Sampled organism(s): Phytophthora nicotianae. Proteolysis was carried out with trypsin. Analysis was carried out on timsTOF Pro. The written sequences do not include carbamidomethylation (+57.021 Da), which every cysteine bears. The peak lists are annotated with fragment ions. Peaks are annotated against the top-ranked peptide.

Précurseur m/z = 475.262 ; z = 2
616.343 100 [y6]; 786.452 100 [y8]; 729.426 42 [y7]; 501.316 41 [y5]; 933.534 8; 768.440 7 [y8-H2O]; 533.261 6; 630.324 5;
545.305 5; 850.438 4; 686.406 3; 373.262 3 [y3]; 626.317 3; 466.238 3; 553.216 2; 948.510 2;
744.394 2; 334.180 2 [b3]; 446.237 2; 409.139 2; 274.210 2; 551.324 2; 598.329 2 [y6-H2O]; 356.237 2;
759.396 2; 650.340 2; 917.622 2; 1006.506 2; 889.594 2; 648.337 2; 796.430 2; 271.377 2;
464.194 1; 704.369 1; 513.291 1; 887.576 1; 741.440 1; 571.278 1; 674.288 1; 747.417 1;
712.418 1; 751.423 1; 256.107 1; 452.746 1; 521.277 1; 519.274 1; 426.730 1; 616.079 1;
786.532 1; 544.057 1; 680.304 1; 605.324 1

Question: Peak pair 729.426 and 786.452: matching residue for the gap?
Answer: Measured gap 57.026 versus residue mass 57.021: a match to glycine (G).

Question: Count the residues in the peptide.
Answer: It contains 9 residues.

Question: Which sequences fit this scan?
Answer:
#1 YGIDGAVVR (0.99)